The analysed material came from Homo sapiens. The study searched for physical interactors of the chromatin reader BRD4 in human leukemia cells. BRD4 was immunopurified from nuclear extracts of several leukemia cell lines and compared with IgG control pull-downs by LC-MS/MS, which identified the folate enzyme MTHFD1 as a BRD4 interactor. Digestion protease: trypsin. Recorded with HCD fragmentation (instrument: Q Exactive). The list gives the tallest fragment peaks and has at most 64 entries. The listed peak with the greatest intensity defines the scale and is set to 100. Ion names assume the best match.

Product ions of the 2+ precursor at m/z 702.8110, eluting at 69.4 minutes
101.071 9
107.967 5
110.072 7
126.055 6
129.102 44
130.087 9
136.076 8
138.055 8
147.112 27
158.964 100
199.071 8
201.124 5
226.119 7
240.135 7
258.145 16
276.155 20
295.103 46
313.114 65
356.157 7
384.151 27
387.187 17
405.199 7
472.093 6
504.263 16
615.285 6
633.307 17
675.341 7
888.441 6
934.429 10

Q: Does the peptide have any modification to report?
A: Yes. Mods: cyclisation to pyroglutamate on the N-terminus.

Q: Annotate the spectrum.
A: y1 at 147.112; y2 at 276.155; y3 at 405.199; y4 at 504.263; y5 at 633.307; y8 at 934.429; b2 at 199.071; b3 at 313.114; b4 at 384.151; y1-18 at 129.102; y1-17 at 130.087; y2-18 at 258.145; y3-18 at 387.187; b3-18 at 295.103; a4 at 356.157; immonium Q at 101.071

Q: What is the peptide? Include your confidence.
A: (-17.03)-QSNASSDVEVEEK (99%)

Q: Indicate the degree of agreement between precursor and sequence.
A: The calculated m/z equals 702.8099; accordingly, the error equals +1.6 ppm.

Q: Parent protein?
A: PC4 and SFRS1-interacting protein (PSIP1, O75475), residues 101 to 113.

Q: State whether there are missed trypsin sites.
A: No.